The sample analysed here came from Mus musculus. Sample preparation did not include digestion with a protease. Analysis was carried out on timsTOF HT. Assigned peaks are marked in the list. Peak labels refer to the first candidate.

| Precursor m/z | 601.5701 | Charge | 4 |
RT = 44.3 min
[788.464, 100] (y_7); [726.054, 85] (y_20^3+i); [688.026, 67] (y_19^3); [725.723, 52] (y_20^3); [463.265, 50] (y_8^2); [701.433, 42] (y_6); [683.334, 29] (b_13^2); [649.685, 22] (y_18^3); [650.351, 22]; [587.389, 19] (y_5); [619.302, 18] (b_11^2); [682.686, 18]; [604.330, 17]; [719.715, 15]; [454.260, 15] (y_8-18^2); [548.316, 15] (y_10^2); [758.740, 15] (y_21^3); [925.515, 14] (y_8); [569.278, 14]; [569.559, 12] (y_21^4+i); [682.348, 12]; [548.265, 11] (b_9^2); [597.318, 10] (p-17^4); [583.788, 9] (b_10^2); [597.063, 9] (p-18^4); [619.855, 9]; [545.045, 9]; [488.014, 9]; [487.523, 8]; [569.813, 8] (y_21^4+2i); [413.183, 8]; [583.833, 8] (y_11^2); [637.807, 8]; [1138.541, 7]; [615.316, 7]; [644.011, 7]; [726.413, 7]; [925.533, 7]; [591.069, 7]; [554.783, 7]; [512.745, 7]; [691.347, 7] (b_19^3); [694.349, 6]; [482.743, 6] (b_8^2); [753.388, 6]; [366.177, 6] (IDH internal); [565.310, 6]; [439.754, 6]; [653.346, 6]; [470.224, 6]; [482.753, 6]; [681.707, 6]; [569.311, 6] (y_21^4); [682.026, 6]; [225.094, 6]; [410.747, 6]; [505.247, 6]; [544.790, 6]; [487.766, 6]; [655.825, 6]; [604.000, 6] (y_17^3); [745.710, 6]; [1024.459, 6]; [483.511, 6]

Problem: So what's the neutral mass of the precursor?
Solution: 2402.251 Da. Working: subtract the proton mass 1.00728 from the m/z, then multiply by 4.

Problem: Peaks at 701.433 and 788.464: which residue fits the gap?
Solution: Gap of 87.031 observed, consistent with residue mass 87.032 for serine (S).

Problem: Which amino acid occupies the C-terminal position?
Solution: S, that is, serine.

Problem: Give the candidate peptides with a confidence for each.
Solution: [Acetyl]-SVIDHVRDMAAAGLHSNVRLLS - secure